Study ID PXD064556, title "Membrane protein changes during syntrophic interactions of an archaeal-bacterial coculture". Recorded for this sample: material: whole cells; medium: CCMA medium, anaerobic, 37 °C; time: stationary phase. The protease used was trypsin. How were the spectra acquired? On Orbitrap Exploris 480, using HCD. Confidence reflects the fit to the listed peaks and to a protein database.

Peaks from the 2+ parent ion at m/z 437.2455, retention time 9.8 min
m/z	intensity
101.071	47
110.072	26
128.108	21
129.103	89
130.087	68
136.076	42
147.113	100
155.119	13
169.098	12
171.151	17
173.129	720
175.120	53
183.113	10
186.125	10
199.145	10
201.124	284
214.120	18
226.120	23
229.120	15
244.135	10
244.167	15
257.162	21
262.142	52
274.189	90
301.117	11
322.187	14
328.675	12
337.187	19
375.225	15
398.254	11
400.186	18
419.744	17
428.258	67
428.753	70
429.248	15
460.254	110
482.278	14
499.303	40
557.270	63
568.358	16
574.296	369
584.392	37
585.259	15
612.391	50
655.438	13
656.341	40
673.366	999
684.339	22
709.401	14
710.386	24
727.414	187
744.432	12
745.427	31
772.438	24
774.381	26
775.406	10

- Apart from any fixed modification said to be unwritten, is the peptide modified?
  None.

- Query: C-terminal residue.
  R, that is, arginine.

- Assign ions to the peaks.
  175.120: y1
274.189: y2
460.254: y4
574.296: y5
673.366: y6
337.187: y6++
772.438: y7
201.124: b2
257.162: y2-NH3
557.270: y5-NH3
656.341: y6-NH3
328.675: y6-NH3++
183.113: b2-H2O
173.129: a2
171.151: internal-VV-CO
186.125: internal-VN-CO
199.145: internal-VV
214.120: internal-VN
229.120: internal-EV
301.117: internal-NGE
400.186: internal-VNGE

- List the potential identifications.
  * TVVNGEVR (99%)

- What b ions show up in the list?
  b2.